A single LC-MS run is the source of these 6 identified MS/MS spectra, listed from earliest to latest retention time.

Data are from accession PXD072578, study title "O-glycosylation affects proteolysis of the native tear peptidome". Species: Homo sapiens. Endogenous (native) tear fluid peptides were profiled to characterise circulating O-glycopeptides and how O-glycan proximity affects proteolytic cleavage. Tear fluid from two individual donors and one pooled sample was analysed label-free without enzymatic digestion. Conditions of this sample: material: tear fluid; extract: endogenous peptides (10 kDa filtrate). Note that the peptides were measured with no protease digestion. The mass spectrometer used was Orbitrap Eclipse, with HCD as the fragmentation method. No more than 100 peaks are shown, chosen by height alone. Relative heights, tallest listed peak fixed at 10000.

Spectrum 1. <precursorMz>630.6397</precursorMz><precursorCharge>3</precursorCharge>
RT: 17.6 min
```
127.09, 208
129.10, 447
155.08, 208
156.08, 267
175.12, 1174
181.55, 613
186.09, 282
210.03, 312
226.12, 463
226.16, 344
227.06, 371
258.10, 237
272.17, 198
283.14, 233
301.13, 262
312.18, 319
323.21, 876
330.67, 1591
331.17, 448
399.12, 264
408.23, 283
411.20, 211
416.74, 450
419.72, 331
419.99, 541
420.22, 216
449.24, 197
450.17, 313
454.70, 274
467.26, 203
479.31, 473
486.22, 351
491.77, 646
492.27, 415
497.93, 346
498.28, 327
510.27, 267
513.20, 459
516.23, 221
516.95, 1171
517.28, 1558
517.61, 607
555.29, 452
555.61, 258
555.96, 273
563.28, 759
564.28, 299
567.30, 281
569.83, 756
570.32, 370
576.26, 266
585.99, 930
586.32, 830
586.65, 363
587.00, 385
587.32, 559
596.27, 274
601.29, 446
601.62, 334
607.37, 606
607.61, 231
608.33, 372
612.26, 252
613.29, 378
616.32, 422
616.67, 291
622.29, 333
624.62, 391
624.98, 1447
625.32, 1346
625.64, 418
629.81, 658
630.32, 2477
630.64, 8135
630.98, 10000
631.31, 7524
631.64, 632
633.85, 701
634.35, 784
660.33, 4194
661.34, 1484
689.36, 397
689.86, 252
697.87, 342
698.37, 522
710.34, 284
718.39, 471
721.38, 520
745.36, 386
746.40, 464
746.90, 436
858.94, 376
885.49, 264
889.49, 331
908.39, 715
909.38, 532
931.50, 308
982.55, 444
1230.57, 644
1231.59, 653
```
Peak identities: 175.12 = y1 | 312.18 = y2 | 449.24 = y3 | 563.28 = y5 | 660.33 = y6 | 330.67 = y6^2+ | 885.49 = y8 | 982.55 = y9 | 491.77 = y9^2+ | 569.83 = y10^2+ | 633.85 = y11^2+ | 697.87 = y12^2+ | 746.40 = y13^2+ | 516.95 = y14^3+ | 555.29 = y15^3+ | 227.06 = b2 | 399.12 = b4 | 908.39 = b8 | 454.70 = b8^2+ | 1230.57 = b11 | 689.36 = y12-NH3^2+ | 624.98 = precursor-NH3^3+ | 630.64 = precursor^3+ | 283.14 = internal GPQ | 323.21 = internal PPK | 479.31 = internal RPPK | 486.22 = internal PGGHH | 331.17 = y6^2+ isotope | 492.27 = y9^2+ isotope | 517.28 = y14^3+ isotope | 517.61 = y14^3+ 2nd isotope | 564.28 = y5 isotope | 625.32 = precursor-NH3^3+ isotope | 630.98 = precursor^3+ isotope | 631.31 = precursor^3+ 2nd isotope | 634.35 = y11^2+ isotope | 661.34 = y6 isotope | 698.37 = y12^2+ isotope | 746.90 = y13^2+ isotope
Interpretation: [-17.0265]-QDDGPQQRPPKPGGHHR - firm, 99%
Modifications: cyclisation to pyroglutamate on the N-terminus | Molecular formula: C79H120N30O25 | Intensity explained: 68% | Backbone bonds with an ion: 13 of 16 | Precursor neutral mass: 1888.897 Da | Order not shown by the fragments: Q1-D2, P10-K11

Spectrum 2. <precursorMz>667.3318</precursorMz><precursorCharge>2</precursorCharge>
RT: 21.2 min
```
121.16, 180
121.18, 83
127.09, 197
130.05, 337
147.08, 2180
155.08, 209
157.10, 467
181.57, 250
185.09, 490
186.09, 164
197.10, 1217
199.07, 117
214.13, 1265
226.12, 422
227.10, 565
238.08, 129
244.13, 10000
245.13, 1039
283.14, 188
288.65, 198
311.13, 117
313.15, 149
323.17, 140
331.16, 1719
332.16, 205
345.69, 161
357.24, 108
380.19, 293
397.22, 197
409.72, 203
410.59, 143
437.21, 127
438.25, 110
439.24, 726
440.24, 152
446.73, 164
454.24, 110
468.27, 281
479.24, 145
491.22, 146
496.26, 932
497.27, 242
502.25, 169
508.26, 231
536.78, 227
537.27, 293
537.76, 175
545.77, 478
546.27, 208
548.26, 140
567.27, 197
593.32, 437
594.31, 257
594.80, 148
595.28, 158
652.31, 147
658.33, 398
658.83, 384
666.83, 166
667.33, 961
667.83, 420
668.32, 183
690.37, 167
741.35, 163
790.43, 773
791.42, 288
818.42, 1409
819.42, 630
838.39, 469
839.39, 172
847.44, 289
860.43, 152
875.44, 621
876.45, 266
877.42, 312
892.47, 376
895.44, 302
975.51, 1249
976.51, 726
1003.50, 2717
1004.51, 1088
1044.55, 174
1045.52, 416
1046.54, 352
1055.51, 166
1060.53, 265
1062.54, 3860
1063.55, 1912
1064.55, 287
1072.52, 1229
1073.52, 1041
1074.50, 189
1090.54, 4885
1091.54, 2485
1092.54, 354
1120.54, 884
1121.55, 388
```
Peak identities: 147.08 = y1 | 244.13 = y2 | 331.16 = y3 | 741.35 = y7 | 838.39 = y8 | 895.44 = y9 | 1120.54 = y11 | 214.13 = b2 | 439.24 = b4 | 496.26 = b5 | 593.32 = b6 | 690.37 = b7 | 345.69 = b7^2+ | 818.42 = b8 | 409.72 = b8^2+ | 875.44 = b9 | 1003.50 = b10 | 502.25 = b10^2+ | 1090.54 = b11 | 545.77 = b11^2+ | 594.31 = b12^2+ | 130.05 = y1-NH3 | 226.12 = y2-H2O | 227.10 = y2-NH3 | 313.15 = y3-H2O | 877.42 = y9-H2O | 197.10 = b2-NH3 | 479.24 = b5-NH3 | 288.65 = b6-NH3^2+ | 1072.52 = b11-H2O | 537.27 = b11-NH3^2+ | 468.27 = a5 | 790.43 = a8 | 975.51 = a10 | 1062.54 = a11 | 658.33 = precursor-H2O^2+ | 127.09 = internal GP-CO | 155.08 = internal GP | 157.10 = internal SP-CO | 185.09 = internal SP | 186.09 = internal QG | 283.14 = internal PQG | 380.19 = internal PQGP | 595.28 = internal PPQGQS | 245.13 = y2 isotope | 332.16 = y3 isotope | 440.24 = b4 isotope | 497.27 = b5 isotope | 546.27 = b11^2+ isotope | 658.83 = precursor-H2O^2+ isotope | 839.39 = y8 isotope | 876.45 = b9 isotope | 976.51 = a10 isotope | 1004.51 = b10 isotope | 1063.55 = a11 isotope | 1064.55 = a11 2nd isotope | 1073.52 = b11-H2O isotope | 1091.54 = b11 isotope | 1092.54 = b11 2nd isotope | 1121.55 = y11 isotope
Interpretation: GRPQGPPQGQSPQ - firm, 99%
Modifications: none | Molecular formula: C55H88N20O19 | Intensity explained: 87% | Backbone bonds with an ion: 10 of 12 | Precursor neutral mass: 1332.649 Da | Order not shown by the fragments: G1-R2, P3-Q4

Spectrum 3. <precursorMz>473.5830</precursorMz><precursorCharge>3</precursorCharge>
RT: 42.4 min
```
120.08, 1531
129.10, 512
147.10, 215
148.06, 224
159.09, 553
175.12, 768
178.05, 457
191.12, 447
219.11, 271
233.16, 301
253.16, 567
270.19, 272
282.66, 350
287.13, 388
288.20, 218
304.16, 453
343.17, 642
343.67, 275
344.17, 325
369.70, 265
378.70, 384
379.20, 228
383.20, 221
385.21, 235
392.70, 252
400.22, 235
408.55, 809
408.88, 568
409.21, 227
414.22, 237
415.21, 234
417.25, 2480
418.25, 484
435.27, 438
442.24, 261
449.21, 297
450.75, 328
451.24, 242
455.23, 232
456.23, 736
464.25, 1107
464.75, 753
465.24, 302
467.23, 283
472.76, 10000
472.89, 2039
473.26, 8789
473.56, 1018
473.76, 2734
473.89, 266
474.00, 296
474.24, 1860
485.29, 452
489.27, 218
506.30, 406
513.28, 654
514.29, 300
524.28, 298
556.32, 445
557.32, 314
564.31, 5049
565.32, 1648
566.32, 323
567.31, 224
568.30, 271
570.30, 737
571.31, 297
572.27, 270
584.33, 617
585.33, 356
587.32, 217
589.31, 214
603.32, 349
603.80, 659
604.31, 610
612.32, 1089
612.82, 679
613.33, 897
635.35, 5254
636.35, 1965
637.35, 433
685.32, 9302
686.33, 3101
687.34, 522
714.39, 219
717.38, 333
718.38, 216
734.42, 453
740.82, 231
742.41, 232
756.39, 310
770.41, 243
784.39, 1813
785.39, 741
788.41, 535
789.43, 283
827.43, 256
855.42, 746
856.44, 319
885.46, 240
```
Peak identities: 148.06 = y1 | 304.16 = y2 | 417.25 = y3 | 564.31 = y4 | 282.66 = y4^2+ | 635.35 = y5 | 734.42 = y6 | 270.19 = b2 | 442.24 = b4 | 513.28 = b5 | 570.30 = b6 | 685.32 = b7 | 343.17 = b7^2+ | 784.39 = b8 | 392.70 = b8^2+ | 855.42 = b9 | 287.13 = y2-NH3 | 400.22 = y3-NH3 | 717.38 = y6-NH3 | 253.16 = b2-NH3 | 827.43 = a9 | 191.12 = internal AF-CO | 219.11 = internal AF | 120.08 = imm. F | 343.67 = b7^2+ isotope | 418.25 = y3 isotope | 565.32 = y4 isotope | 566.32 = y4 2nd isotope | 636.35 = y5 isotope | 686.33 = b7 isotope | 687.34 = b7 2nd isotope | 718.38 = y6-NH3 isotope | 785.39 = b8 isotope
Interpretation: LRDGAGDVAFIRE - firm, 99%
Modifications: none | Molecular formula: C61H99N19O20 | Intensity explained: 45% | Backbone bonds with an ion: 10 of 12 | Precursor neutral mass: 1417.727 Da | Order not shown by the fragments: L1-R2, D3-G4

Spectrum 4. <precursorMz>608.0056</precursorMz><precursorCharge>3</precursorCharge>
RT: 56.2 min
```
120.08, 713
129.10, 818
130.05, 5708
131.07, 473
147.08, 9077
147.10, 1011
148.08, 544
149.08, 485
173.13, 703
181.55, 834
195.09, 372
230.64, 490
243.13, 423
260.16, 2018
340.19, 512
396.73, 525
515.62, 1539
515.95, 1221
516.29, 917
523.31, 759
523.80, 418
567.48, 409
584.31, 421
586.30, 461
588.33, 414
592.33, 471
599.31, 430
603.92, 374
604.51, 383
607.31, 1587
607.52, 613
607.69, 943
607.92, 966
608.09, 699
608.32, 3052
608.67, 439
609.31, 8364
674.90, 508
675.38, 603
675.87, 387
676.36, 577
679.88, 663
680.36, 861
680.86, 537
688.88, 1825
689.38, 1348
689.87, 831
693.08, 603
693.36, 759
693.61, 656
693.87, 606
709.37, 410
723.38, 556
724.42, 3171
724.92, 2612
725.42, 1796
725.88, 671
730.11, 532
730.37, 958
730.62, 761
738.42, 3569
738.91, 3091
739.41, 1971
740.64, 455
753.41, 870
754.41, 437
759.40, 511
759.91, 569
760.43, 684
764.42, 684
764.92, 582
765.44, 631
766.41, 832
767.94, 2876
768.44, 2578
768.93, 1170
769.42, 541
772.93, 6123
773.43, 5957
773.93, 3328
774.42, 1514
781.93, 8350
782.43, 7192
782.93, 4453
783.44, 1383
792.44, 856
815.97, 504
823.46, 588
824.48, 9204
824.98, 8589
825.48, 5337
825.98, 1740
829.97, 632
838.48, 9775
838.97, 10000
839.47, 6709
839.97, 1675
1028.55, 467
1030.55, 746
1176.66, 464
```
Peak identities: 147.08 = y1 | 260.16 = y2 | 195.09 = b2 | 592.33 = b5 | 340.19 = b6^2+ | 792.44 = b7 | 396.73 = b7^2+ | 523.31 = b9^2+ | 688.88 = b12^2+ | 738.42 = b13^2+ | 781.93 = b14^2+ | 838.48 = b15^2+ | 130.05 = y1-NH3 | 243.13 = y2-NH3 | 759.40 = y7-H2O | 588.33 = b10-NH3^2+ | 679.88 = b12-H2O^2+ | 680.36 = b12-NH3^2+ | 772.93 = b14-H2O^2+ | 829.97 = b15-NH3^2+ | 120.08 = imm. F | 148.08 = y1 isotope | 680.86 = b12-NH3^2+ isotope | 689.38 = b12^2+ isotope | 738.91 = b13^2+ isotope | 739.41 = b13^2+ 2nd isotope | 773.43 = b14-H2O^2+ isotope | 773.93 = b14-H2O^2+ 2nd isotope | 782.43 = b14^2+ isotope | 782.93 = b14^2+ 2nd isotope | 783.44 = b14^2+ 3rd isotope | 838.97 = b15^2+ isotope | 839.47 = b15^2+ 2nd isotope | 839.97 = b15^2+ 3rd isotope
Interpretation: GHRQLSLPRFPSVSLQ - firm, 99%
Modifications: none | Molecular formula: C81H132N26O22 | Intensity explained: 54% | Backbone bonds with an ion: 9 of 15 | Precursor neutral mass: 1820.995 Da | Order not shown by the fragments: G1-H2, R3-L5, P8-R9, F10-S12

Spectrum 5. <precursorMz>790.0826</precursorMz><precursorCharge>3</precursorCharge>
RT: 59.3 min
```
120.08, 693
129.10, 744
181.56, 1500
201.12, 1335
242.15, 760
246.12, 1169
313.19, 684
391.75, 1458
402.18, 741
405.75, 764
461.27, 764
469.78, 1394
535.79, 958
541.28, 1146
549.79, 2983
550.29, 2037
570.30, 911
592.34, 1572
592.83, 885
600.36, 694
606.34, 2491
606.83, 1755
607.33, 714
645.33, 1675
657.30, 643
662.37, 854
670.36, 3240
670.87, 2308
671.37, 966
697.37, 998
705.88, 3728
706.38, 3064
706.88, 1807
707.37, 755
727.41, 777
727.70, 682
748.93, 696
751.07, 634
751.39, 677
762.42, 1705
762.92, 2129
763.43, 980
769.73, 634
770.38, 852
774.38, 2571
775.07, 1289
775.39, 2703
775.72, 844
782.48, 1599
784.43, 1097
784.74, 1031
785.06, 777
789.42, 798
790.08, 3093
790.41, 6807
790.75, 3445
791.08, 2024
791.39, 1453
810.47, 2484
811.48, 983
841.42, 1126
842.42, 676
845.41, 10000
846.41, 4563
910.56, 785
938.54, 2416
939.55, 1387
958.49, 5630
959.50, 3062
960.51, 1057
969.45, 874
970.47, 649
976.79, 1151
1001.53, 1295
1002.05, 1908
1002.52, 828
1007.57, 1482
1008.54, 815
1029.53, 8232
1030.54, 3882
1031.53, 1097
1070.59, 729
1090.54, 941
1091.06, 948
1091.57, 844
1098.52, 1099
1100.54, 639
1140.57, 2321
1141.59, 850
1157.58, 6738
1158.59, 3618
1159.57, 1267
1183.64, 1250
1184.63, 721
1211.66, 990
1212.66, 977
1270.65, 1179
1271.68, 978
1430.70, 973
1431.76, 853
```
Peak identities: 645.33 = y6 | 774.38 = y7 | 845.41 = y8 | 958.49 = y9 | 1029.53 = y10 | 1157.58 = y11 | 1270.65 = y12 | 1430.70 = y13 | 810.47 = b7 | 405.75 = b7^2+ | 938.54 = b8 | 469.78 = b8^2+ | 549.79 = b9^2+ | 1211.66 = b10 | 606.34 = b10^2+ | 670.36 = b11^2+ | 705.88 = b12^2+ | 762.42 = b13^2+ | 1140.57 = y11-NH3 | 570.30 = y11-H2O^2+ | 461.27 = b8-NH3^2+ | 541.28 = b9-NH3^2+ | 697.37 = b12-NH3^2+ | 790.08 = precursor^3+ | 1184.63 = precursor^2+ | 242.15 = internal IQ | 402.18 = internal IQC[+57.0215] | 550.29 = b9^2+ isotope | 606.83 = b10^2+ isotope | 607.33 = b10^2+ 2nd isotope | 670.87 = b11^2+ isotope | 671.37 = b11^2+ 2nd isotope | 706.38 = b12^2+ isotope | 706.88 = b12^2+ 2nd isotope | 762.92 = b13^2+ isotope | 763.43 = b13^2+ 2nd isotope | 790.41 = precursor^3+ isotope | 790.75 = precursor^3+ 2nd isotope | 791.08 = precursor^3+ 3rd isotope | 811.48 = b7 isotope | 846.41 = y8 isotope | 939.55 = b8 isotope | 959.50 = y9 isotope | 960.51 = y9 2nd isotope | 1030.54 = y10 isotope | 1031.53 = y10 2nd isotope | 1158.59 = y11 isotope | 1212.66 = b10 isotope
Interpretation: IKRDSPIQC[+57.0215]IQAIAENRADAV - good, 90%
Modifications: carbamidomethylation on C9 | Molecular formula: C99H170N32O33S | Intensity explained: 69% | Backbone bonds with an ion: 9 of 20 | Precursor neutral mass: 2367.226 Da | Order not shown by the fragments: I1-I7, N16-V21

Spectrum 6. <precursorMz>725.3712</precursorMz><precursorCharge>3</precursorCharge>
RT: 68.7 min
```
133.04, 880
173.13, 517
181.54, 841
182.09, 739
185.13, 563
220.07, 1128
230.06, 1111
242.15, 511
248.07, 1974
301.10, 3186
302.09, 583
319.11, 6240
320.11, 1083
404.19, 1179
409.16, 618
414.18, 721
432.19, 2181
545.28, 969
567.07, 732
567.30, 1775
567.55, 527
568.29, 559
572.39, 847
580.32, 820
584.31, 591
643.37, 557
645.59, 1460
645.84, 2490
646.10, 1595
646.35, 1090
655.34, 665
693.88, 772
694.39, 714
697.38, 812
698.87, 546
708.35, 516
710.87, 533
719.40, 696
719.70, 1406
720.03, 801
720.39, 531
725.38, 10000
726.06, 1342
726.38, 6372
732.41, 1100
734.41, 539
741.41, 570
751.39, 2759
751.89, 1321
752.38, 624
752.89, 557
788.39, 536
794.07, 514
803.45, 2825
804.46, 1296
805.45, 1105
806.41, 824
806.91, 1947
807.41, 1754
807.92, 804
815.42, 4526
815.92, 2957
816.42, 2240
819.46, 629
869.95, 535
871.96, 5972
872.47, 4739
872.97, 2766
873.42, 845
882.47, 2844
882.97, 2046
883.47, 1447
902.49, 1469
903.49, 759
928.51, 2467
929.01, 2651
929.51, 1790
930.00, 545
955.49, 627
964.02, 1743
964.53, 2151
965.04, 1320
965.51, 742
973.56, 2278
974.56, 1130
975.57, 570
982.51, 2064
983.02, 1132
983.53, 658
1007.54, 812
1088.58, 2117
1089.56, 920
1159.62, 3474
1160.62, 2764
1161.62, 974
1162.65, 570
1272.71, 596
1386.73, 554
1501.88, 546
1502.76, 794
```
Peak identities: 572.39 = y5 | 732.41 = y6 | 803.45 = y7 | 973.56 = y9 | 1088.58 = y10 | 1159.62 = y11 | 580.32 = y11^2+ | 1272.71 = y12 | 1386.73 = y13 | 693.88 = y13^2+ | 751.39 = y14^2+ | 815.42 = y15^2+ | 871.96 = y16^2+ | 928.51 = y17^2+ | 964.02 = y18^2+ | 1007.54 = y19^2+ | 248.07 = b2 | 319.11 = b3 | 432.19 = b4 | 545.28 = b5 | 806.41 = y15-H2O^2+ | 806.91 = y15-NH3^2+ | 301.10 = b3-H2O | 414.18 = b4-H2O | 133.04 = a1 | 220.07 = a2 | 404.19 = a4 | 719.70 = precursor-NH3^3+ | 185.13 = internal AL | 242.15 = internal LQ | 320.11 = b3 isotope | 751.89 = y14^2+ isotope | 804.46 = y7 isotope | 807.41 = y15-NH3^2+ isotope | 807.92 = y15-NH3^2+ 2nd isotope | 815.92 = y15^2+ isotope | 816.42 = y15^2+ 2nd isotope | 872.47 = y16^2+ isotope | 872.97 = y16^2+ 2nd isotope | 929.01 = y17^2+ isotope | 929.51 = y17^2+ 2nd isotope | 964.53 = y18^2+ isotope | 965.04 = y18^2+ 2nd isotope | 974.56 = y9 isotope | 1160.62 = y11 isotope | 1161.62 = y11 2nd isotope
Interpretation: C[+57.0215]SALLQDNIADAVAC[+57.0215]AKRVV - firm, 99%
Modifications: carbamidomethylation on C1 and carbamidomethylation on C15 | Molecular formula: C90H156N28O30S2 | Intensity explained: 58% | Backbone bonds with an ion: 14 of 19 | Precursor neutral mass: 2173.092 Da | Order not shown by the fragments: A12-V13, A16-V20